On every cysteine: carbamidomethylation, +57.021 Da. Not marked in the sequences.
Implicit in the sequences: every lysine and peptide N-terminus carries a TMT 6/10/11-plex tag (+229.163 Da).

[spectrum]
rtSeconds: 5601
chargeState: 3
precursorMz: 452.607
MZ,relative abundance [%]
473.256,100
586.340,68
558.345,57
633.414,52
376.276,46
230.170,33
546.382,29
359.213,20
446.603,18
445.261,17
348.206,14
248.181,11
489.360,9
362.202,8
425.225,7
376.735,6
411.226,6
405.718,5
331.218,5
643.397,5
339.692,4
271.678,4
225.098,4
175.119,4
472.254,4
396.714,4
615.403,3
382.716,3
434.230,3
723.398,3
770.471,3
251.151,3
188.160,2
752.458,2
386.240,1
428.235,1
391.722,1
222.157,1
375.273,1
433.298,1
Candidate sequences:
- ENLHSGIK, very strong
PTMs: only the fixed ones
Molecular formula: C54[13C]8H104N14[15N]2O17
Monoisotopic mass: 1354.7974 Da
Share of listed intensity explained: 89%
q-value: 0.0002
From protein: Probable ATP-dependent RNA helicase DDX60 (DDX60, Q8IY21)
Location: 614-621
Protein's organism: Homo sapiens
Observed mass: 1354.799 Da
Residues the ladder does not order: none
Annotated peaks: 376.276 y1, 489.360 y2, 546.382 y3, 633.414 y4, 770.471 y5, 359.213 b1, 473.256 b2, 586.340 b3, 723.398 b4, 362.202 b4^2+, 405.718 b5^2+, 434.230 b6^2+, 615.403 y4-H2O, 752.458 y5-H2O, 376.735 y5-H2O^2+, 396.714 b5-H2O^2+, 425.225 b6-H2O^2+, 331.218 a1, 445.261 a2, 558.345 a3, 446.603 prec-H2O^3+, 225.098 HS internal, 251.151 LH internal, 230.170 cleaved tag

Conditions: Sample from Homo sapiens. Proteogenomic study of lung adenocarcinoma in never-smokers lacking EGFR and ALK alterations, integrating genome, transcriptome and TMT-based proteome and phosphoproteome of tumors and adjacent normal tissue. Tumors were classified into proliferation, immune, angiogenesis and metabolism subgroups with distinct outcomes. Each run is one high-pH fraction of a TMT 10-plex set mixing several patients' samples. The sample: material: lung tissue; clinical group: never-smoker lung adenocarcinoma without EGFR or ALK alteration; extract: tryptic peptides, high-pH reversed-phase fraction, global proteome; fraction: 17. Cleavage enzyme: trypsin. Spectra were acquired by HCD fragmentation; the instrument was Q Exactive.